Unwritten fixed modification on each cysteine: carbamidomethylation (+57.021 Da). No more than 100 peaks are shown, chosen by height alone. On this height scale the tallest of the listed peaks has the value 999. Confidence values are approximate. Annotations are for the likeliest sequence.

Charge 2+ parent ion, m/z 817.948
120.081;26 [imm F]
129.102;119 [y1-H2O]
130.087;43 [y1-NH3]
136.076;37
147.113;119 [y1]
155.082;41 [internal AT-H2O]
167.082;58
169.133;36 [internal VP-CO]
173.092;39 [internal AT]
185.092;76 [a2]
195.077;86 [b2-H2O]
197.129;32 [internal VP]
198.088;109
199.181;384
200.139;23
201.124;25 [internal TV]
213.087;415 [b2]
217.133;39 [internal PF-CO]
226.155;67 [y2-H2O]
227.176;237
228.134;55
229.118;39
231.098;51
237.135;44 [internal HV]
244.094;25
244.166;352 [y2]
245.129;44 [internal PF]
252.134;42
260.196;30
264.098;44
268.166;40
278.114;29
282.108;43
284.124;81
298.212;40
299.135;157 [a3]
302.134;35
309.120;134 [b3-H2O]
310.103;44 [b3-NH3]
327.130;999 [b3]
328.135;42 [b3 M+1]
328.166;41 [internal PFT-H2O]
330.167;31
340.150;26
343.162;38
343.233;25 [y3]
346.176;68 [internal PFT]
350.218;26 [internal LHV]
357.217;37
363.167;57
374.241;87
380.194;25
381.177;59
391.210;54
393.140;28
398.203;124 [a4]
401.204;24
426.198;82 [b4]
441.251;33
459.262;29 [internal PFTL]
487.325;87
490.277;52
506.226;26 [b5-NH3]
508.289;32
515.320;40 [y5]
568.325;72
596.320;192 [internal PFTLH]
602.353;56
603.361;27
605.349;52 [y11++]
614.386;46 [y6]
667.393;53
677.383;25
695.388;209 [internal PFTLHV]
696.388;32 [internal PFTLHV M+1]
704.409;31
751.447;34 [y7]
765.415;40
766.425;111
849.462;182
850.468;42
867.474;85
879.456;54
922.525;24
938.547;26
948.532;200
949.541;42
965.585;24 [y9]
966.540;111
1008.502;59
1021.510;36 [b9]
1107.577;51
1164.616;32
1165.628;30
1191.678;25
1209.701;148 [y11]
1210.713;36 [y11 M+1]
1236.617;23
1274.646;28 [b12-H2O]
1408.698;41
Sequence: [Delta:H(2)C(2)]-EGNVPFTLHVATVPK - 0.80

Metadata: The proteins underwent trypsin digestion. Setup: Q Exactive, HCD.